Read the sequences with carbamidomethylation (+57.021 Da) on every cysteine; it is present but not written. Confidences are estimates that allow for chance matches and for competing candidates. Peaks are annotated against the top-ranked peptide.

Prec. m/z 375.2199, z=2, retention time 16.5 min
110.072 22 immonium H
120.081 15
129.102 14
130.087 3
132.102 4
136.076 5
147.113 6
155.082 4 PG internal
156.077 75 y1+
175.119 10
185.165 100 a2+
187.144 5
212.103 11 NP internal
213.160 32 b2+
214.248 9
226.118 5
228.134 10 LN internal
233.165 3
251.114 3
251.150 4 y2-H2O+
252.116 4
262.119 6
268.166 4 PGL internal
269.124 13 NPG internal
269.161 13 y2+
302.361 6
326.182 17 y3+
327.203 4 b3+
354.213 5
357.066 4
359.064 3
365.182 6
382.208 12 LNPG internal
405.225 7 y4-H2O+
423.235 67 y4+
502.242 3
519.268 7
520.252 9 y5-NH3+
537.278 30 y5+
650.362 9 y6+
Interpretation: VLNPGLH - 0.99
Modified residues: none; Monoisotopic mass: 748.4232 Da; Error: +2.8 ppm; Bond coverage: 6 of 6; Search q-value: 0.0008; Measured neutral mass: 748.425 Da; Cleavage: one end was not made by the enzyme; Order not fixed by the main ion series: none

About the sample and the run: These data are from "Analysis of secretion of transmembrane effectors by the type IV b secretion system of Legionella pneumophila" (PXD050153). The specimen is from Legionella pneumophila. Protease for the digest: trypsin. Data were collected with HCD fragmentation on Q Exactive.